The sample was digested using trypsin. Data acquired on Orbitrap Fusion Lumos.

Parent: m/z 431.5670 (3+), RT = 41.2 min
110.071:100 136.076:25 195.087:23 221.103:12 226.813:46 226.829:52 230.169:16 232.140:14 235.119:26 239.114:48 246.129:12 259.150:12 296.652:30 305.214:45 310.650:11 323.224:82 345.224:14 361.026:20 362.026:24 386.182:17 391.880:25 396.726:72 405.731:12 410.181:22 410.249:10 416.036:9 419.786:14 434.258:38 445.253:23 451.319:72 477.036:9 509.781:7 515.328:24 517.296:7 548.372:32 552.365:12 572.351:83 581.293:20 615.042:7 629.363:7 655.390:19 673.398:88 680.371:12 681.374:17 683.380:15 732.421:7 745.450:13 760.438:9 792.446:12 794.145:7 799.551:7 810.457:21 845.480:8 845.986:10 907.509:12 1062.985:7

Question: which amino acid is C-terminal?
Arginine, written R.

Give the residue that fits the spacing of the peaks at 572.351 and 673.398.
It works out to 101.047, which fits threonine (T) (residue mass 101.048).

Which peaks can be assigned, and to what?
232.140 (y2 +GR); 345.224 (y3 +L); 515.328 (y5 +GL); 572.351 (y6 +G); 673.398 (y7 +T); 810.457 (y8 +H); 405.731 (y8²⁺); 907.509 (y9 +P); 239.114 (b2 +TH); 386.182 (b3 +F); 310.650 (b5²⁺ +PH); 655.390 (y7-H2O); 792.446 (y8-H2O); 396.726 (y8-H2O²⁺); 445.253 (y9-H2O²⁺); 221.103 (b2-H2O); 235.119 (int(PH)); 110.071 (imm(H))

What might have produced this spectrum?
THFPHTGGLLGR [near certain, 99%]

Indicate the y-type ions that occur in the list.
y2, y3, y5, y6, y7, y8 and y9.

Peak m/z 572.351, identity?
m/z 572.351 is due to y6, that is, the last 6 residues (GGLLGR), charge 1+.